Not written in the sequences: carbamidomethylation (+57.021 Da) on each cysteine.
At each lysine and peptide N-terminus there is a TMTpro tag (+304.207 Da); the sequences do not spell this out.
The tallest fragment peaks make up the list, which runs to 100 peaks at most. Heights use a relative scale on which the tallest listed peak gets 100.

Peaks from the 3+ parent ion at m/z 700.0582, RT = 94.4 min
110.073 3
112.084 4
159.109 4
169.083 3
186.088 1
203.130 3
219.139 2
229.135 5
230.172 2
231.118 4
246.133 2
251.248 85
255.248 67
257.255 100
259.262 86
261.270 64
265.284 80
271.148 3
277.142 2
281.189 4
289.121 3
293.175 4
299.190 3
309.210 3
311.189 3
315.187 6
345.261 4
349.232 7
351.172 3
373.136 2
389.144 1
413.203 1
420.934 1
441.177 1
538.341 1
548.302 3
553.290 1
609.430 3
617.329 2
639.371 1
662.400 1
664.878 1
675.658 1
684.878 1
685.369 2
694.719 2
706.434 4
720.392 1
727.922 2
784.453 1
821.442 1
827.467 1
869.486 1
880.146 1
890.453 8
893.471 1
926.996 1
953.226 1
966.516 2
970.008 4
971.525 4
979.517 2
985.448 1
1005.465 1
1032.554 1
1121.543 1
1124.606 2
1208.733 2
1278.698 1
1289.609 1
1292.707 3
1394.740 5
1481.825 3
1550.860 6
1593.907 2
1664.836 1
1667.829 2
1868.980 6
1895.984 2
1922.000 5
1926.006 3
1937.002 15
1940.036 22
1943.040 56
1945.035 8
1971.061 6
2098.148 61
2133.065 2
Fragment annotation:
mz,ion
617.329,y6+
890.453,y8+ +CL
1005.465,y9+ +D
1550.860,y11+ +IK
548.302,b3+ +GAD
1208.733,b6+ +IKD
684.878,b7++ +C
1481.825,b8+ +L
538.341,b5-H2O++
2098.148,precursor+
Possible identities:
#1 GADIKDCLIGSGQR, 0.90
Formula: C76[13C]14H154N22[15N]4O28S
Calculated monoisotopic mass: 2097.1498 Da
Bond coverage: 5 of 13
Neutral mass: 2097.153 Da

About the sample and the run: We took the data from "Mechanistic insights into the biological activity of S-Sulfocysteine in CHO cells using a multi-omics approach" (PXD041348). This sample is of Cricetulus griseus origin. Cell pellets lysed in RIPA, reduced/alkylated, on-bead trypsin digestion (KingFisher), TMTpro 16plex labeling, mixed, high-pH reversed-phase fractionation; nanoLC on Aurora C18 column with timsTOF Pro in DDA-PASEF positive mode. Sample conditions: run type: fraction series; strain: CHO-K1 GS; material: cells; extract: tryptic peptides, high pH reversed-phase fraction; fraction: fraction 3. Protein cleavage by trypsin. Source instrument: timsTOF Pro.